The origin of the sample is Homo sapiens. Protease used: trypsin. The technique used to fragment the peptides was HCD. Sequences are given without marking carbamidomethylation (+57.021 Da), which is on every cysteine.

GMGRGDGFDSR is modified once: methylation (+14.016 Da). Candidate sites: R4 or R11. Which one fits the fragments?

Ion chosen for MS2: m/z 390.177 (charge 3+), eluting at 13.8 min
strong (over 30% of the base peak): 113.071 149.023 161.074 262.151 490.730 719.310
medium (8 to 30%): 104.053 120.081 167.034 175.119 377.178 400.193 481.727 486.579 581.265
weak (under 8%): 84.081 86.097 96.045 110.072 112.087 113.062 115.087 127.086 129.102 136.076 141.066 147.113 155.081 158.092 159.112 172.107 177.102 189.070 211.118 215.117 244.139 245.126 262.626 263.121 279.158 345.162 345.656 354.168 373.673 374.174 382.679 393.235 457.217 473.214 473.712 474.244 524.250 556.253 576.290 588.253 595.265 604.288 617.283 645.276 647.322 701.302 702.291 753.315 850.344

The site that agrees with y1 at 175.119, y2 at 262.151 and y3 at 377.178 is R4 and not R11. The modification is assigned to R4: GMGR[Methyl]GDGFDSR.

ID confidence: 99%
Peak identities: y1 +R at 175.12; y2 +S at 262.15; y3 +D at 377.18; y4 +F at 524.25; y4^2+ at 262.63; y5 +G at 581.27; y7 +GD at 753.32; y9^2+ +GR[Methyl] at 490.73; y10^2+ +M at 556.25; b2 +GM at 189.07; b6 at 588.25; b7 +G at 645.28; y1-17 at 158.09; y2-18 at 244.14; y2-17 at 245.13; y9-18^2+ at 481.73; a2 at 161.07; a7 at 617.28; GR[Methyl]GD internal at 400.19; imm M at 104.05; imm R-17 at 112.09; imm F at 120.08